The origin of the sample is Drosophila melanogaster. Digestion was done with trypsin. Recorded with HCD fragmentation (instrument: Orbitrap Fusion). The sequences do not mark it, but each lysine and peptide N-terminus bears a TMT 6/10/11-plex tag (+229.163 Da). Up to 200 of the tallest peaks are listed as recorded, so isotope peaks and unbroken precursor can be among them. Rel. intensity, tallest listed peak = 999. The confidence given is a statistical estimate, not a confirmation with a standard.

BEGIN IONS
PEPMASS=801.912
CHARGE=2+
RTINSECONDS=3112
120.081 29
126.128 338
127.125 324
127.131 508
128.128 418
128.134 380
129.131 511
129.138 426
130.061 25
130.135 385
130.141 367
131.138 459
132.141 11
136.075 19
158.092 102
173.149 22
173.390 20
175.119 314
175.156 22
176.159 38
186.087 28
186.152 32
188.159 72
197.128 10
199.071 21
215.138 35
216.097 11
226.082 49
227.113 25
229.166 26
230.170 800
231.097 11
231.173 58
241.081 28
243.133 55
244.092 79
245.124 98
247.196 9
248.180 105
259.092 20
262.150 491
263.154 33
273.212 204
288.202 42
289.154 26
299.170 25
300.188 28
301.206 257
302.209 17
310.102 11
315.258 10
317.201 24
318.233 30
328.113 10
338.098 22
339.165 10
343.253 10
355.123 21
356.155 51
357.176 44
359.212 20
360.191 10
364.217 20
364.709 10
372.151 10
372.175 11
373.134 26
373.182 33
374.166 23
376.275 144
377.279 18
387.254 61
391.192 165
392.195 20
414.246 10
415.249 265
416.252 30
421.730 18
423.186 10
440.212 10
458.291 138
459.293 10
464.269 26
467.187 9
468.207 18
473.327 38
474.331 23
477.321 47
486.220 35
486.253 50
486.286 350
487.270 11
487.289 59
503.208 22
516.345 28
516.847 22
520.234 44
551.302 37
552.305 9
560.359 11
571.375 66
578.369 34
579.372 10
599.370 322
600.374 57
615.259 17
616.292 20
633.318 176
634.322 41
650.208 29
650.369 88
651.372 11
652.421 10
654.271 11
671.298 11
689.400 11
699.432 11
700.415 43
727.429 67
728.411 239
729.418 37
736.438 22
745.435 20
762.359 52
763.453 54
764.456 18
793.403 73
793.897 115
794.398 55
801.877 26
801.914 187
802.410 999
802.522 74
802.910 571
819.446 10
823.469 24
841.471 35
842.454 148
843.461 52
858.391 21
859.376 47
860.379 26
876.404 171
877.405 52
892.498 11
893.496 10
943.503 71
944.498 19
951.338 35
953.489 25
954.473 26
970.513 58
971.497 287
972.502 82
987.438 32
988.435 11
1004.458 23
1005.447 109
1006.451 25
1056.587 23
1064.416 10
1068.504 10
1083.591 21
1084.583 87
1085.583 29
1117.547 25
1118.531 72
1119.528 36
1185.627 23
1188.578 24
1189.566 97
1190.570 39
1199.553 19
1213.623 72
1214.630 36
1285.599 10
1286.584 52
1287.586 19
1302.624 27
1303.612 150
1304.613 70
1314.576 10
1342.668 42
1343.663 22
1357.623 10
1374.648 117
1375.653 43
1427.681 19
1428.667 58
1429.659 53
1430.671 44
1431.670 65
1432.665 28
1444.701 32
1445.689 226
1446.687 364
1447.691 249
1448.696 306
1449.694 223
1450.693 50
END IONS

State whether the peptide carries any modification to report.
Negative.

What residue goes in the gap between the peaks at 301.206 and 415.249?
The gap amounts to 114.043; the matching residue is asparagine (N) at residue mass 114.043.

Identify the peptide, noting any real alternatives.
1) ANALQNELEESR	90%

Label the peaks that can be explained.
175.119 is y1, 262.150 is y2, 391.192 is y3, 520.234 is y4, 633.318 is y5, 762.359 is y6, 876.404 is y7, 1004.458 is y8, 1117.547 is y9, 1188.578 is y10, 1302.624 is y11, 301.206 is b1, 415.249 is b2, 486.286 is b3, 599.370 is b4, 727.429 is b5, 841.471 is b6, 970.513 is b7, 1083.591 is b8, 158.092 is y1-NH3, 245.124 is y2-NH3, 373.182 is y3-H2O, 374.166 is y3-NH3, 503.208 is y4-NH3, 616.292 is y5-NH3, 858.391 is y7-H2O, 859.376 is y7-NH3, 987.438 is y8-NH3, 1285.599 is y11-NH3, 953.489 is b7-NH3, 273.212 is a1, 387.254 is a2, 458.291 is a3, 571.375 is a4, 699.432 is a5, 793.403 is precursor-NH3^2, 801.914 is precursor^2, 186.087 is internal NA, 215.138 is internal EL-CO, 216.097 is internal NE-CO, 226.082 is internal NE-H2O, 231.097 is internal EE-CO, 241.081 is internal EE-H2O, 243.133 is internal EL, 244.092 is internal NE, 259.092 is internal EE, 299.170 is internal NAL, 339.165 is internal NEL-H2O, 357.176 is internal NEL, 372.151 is internal QNE, 372.175 is internal ELE, 486.220 is internal NELE, 230.170 is whole tag, 126.128 is reporter ion, 127.125 is reporter ion, 127.131 is reporter ion, 128.128 is reporter ion, 128.134 is reporter ion, 129.131 is reporter ion, 129.138 is reporter ion, 130.135 is reporter ion, 130.141 is reporter ion, 131.138 is reporter ion, 132.141 is reporter ion+i, 231.173 is whole tag+i, 263.154 is y2+i, 302.209 is b1+i, 392.195 is y3+i, 416.252 is b2+i, 459.293 is a3+i, 487.289 is b3+i, 600.374 is b4+i, 634.322 is y5+i, 860.379 is y7-NH3+i, 877.405 is y7+i, 988.435 is y8-NH3+i